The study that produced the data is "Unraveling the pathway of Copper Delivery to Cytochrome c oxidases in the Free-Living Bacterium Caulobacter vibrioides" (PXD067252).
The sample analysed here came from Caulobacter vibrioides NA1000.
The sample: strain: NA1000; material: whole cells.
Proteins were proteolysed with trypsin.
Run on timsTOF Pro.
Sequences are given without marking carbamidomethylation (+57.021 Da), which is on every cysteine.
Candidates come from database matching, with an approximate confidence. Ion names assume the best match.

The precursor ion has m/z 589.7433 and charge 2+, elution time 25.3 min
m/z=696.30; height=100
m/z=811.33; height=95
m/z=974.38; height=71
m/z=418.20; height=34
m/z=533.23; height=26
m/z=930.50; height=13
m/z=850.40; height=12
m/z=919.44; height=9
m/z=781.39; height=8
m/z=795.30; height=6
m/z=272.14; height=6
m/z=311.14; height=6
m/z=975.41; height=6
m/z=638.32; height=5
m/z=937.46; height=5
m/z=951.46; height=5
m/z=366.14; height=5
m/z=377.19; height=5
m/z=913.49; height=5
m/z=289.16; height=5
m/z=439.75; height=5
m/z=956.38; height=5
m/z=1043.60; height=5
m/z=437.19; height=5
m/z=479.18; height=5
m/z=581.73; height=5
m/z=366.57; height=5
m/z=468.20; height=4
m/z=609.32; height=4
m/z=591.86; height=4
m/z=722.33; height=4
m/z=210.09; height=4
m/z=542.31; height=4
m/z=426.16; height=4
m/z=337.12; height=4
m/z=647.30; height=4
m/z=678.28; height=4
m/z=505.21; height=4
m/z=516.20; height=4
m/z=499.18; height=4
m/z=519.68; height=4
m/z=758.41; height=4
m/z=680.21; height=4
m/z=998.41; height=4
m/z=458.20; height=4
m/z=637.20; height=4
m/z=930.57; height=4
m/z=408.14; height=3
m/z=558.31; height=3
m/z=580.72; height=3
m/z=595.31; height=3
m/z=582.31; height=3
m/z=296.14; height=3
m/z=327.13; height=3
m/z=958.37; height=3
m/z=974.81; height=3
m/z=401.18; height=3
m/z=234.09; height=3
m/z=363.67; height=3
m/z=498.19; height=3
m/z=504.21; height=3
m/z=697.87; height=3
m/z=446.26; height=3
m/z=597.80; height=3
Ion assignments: y2 +NR = 289.16 | y3 +E = 418.20 | y4 +D = 533.23 | y5 +Y = 696.30 | y6 +D = 811.33 | y7 +Y = 974.38 | y2-17 = 272.14 | y3-17 = 401.18 | y4-17 = 516.20 | y5-18 = 678.28 | y7-18 = 956.38 | y7-17^2+ = 479.18 | internal-FY = 311.14 | internal-FYD = 426.16
Candidates:
* GFYDYDENR (confidence 99%)
Chemical formula: C52H67N13O19
Theoretical neutral mass: 1177.4676 Da
Explained intensity: 62%